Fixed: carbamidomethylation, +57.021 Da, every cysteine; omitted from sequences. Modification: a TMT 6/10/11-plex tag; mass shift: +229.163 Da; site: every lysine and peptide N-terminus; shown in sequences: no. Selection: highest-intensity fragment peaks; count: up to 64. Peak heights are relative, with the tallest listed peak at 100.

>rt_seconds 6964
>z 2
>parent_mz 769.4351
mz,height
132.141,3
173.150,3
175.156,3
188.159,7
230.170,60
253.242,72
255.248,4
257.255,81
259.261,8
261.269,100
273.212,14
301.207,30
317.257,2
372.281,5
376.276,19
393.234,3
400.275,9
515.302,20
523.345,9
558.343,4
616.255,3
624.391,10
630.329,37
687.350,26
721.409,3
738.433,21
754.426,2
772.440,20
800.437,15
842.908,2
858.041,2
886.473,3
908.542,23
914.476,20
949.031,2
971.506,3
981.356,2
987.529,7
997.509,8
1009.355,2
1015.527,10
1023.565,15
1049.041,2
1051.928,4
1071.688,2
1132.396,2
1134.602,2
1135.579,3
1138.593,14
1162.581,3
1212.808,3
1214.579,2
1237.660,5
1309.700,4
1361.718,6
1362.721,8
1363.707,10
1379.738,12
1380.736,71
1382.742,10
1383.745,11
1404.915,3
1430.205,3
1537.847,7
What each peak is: 230.170 cleaved tag; 630.329 b4; 301.207 b1; 687.350 b5; 908.542 y6; 738.433 y4; 914.476 b7; 772.440 a6; 515.302 b3; 376.276 y1; 1023.565 y7; 800.437 b6; 1138.593 y8; 273.212 a1; 624.391 y3; 1015.527 b8; 400.275 b2; 523.345 y2; 997.509 b8-H2O; 987.529 a8; 372.281 a2; 1237.660 y9; 721.409 y4-NH3
What it could be: {"AVDDGINTFK": 0.99}
Modifications: only the fixed ones | Formula: C63[13C]8H114N14[15N]2O21 | Share of listed intensity explained: 46% | Cleavages seen: 9 of 9 | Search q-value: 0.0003 | Protein: T-complex protein 1 subunit theta (MGAL_10B079740, A0A8B6CDY5) | Taxon: Mytilus galloprovincialis | Neutral mass: 1536.856 Da

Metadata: Origin (species): Mytilus galloprovincialis. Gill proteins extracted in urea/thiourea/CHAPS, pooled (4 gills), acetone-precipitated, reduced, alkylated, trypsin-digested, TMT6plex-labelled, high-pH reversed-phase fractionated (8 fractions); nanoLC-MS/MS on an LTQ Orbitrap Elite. The sample: run type: fraction series; material: gills; mixed conditions: control, solvent control (acetone) and TDCPP 10 µg/L at 7 and 28 days; extract: high pH reversed-phase peptide fraction; fraction: fraction 4. The digest was prepared with trypsin. Recorded on LTQ Orbitrap Elite.